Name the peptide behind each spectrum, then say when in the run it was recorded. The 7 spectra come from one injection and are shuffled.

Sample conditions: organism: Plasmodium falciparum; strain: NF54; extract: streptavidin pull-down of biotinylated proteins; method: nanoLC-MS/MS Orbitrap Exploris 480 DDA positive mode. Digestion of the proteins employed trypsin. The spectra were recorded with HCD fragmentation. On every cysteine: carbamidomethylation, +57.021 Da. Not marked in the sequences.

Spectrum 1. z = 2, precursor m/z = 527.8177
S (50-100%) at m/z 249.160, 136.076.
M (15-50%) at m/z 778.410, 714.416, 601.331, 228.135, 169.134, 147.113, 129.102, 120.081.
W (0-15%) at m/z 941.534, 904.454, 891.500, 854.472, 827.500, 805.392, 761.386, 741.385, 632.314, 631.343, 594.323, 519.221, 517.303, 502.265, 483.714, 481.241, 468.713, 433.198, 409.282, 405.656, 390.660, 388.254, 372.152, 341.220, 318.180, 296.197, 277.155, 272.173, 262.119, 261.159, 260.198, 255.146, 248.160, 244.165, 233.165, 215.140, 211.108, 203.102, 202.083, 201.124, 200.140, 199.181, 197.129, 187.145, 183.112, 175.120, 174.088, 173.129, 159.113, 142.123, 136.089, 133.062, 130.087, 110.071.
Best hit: INIIVTEPR (prob. 0.99)
Ion assignments: {"175.12": "y1", "200.14": "a2", "211.11": "b2-17", "228.14": "b2", "255.15": "y2-17", "272.17": "y2", "341.22": "b3", "502.27": "y4", "601.33": "y5", "714.42": "y6", "827.50": "y7", "941.53": "y8"}
Retention time: 28.0 min

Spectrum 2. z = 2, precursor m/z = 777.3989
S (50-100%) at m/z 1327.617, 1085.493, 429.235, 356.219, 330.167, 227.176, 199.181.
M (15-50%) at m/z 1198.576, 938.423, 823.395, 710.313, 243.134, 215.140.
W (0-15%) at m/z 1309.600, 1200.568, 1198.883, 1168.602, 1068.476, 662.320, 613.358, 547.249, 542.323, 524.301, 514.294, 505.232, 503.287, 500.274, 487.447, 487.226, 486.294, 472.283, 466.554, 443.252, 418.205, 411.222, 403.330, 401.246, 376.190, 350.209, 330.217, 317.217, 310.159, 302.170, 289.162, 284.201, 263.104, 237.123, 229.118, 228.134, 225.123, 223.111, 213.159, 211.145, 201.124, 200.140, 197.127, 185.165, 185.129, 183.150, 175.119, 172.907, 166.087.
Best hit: LIEIFDIYEENR (prob. 0.99)
Ion assignments: {"175.12": "y1", "199.18": "a2", "201.12": "internal DI-28", "215.14": "internal IE-28", "225.12": "internal IE-18", "227.18": "b2", "229.12": "internal DI", "243.13": "internal IE", "263.10": "internal FD", "289.16": "y2", "356.22": "b3", "376.19": "internal IFD", "418.21": "y3", "503.29": "internal IEIF", "505.23": "internal EIFD", "547.25": "y4", "710.31": "y5", "823.40": "y6", "938.42": "y7", "1085.49": "y8", "1198.58": "y9", "1309.60": "y10-18", "1327.62": "y10"}
Retention time: 39.1 min

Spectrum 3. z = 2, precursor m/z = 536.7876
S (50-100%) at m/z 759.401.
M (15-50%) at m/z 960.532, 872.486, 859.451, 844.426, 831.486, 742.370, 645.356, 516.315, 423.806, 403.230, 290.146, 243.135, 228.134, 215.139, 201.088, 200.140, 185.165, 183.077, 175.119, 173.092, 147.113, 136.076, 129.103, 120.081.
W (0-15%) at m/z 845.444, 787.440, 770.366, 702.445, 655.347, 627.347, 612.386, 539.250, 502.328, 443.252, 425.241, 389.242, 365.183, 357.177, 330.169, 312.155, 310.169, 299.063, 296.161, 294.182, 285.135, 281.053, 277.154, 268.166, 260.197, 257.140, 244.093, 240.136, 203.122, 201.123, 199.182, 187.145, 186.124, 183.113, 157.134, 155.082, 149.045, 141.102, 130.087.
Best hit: EAINELIDR (prob. 0.99)
Ion assignments: {"173.09": "a2", "175.12": "y1", "183.08": "b2-18", "200.14": "internal IN-28", "201.09": "b2", "228.13": "internal IN", "244.09": "internal NE", "290.15": "y2", "296.16": "b3-18", "357.18": "internal INE", "403.23": "y3", "516.32": "y4", "539.25": "b5-18", "627.35": "y5-18", "645.36": "y5", "742.37": "y6-17", "759.40": "y6", "872.49": "y7"}
Likely co-fragmented peptide: IEESILIEK [z=2] - y1 147.11, b2 243.14, y3 389.24, y6 702.45, y7 831.49, y8 960.53
Retention time: 26.7 min

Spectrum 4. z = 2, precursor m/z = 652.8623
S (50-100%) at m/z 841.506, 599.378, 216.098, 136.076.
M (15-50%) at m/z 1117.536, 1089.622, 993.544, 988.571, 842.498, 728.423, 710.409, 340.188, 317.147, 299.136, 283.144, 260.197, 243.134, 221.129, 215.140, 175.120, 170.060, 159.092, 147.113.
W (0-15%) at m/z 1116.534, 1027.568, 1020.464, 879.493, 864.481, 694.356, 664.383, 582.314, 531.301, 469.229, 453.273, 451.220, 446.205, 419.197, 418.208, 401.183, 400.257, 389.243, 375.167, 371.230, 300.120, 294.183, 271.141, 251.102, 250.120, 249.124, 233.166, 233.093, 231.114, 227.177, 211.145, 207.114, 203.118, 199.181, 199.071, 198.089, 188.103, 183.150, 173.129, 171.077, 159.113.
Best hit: TNTFIEPLEIK (prob. 0.99)
Ion assignments: {"147.11": "y1", "183.15": "internal PL-28", "188.10": "a2", "198.09": "b2-18", "199.07": "b2-17", "211.15": "internal PL", "215.14": "internal IE-28", "216.10": "b2", "221.13": "internal TF-28", "231.11": "internal TF-18", "243.13": "internal IE", "249.12": "internal TF", "260.20": "y2", "299.14": "b3-18", "300.12": "b3-17", "317.15": "b3", "340.19": "internal IEP", "371.23": "y3-18", "389.24": "y3", "446.21": "b4-18", "453.27": "internal IEPL", "469.23": "internal EPLE", "599.38": "y5", "710.41": "y6-18", "728.42": "y6", "841.51": "y7", "988.57": "y8", "1089.62": "y9"}
Retention time: 33.8 min

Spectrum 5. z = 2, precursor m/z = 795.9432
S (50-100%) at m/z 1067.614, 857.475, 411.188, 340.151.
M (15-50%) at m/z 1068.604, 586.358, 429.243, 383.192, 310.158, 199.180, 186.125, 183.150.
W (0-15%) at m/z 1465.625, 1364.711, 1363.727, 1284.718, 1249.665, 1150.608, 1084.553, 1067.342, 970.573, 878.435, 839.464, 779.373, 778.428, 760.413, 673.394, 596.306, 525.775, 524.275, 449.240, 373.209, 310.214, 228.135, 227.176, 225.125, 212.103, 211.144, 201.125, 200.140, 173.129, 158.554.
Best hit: [Gln->pyro-Glu]-QLDALPIPSSPTLQK (prob. 0.99)
Ion assignments: {"183.15": "internal LP-28", "211.14": "internal LP", "225.13": "b2", "340.15": "b3", "383.19": "a4", "411.19": "b4", "429.24": "y8(2+)", "524.28": "b5", "586.36": "y5", "673.39": "y6", "760.41": "y7", "839.46": "y8-18", "857.48": "y8", "970.57": "y9", "1067.61": "y10"}
Retention time: 39.1 min

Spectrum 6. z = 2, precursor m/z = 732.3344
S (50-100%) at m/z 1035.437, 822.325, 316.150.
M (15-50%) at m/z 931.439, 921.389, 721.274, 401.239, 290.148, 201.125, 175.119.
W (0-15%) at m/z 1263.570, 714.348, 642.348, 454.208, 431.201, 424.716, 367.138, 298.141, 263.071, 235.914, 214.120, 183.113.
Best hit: ISDINVTSNDDDR (prob. 0.99)
Ion assignments: {"175.12": "y1", "183.11": "b2-18", "201.13": "b2", "214.12": "internal NV", "290.15": "y2", "298.14": "b3-18", "316.15": "b3", "642.35": "b6", "721.27": "y6", "822.33": "y7", "921.39": "y8", "1035.44": "y9", "1263.57": "y11"}
Retention time: 19.8 min

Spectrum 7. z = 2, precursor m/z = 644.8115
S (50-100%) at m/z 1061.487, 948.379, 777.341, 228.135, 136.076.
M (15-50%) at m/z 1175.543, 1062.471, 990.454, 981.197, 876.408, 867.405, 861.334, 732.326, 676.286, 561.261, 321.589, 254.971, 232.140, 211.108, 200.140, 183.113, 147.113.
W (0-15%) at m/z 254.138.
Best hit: LNANVTDEAEGR (prob. 0.99)
Ion assignments: {"200.14": "a2", "211.11": "b2-17", "228.14": "b2", "232.14": "y2", "561.26": "y5", "676.29": "y6", "777.34": "y7", "876.41": "y8", "990.45": "y9", "1061.49": "y10", "1175.54": "y11"}
Retention time: 18.5 min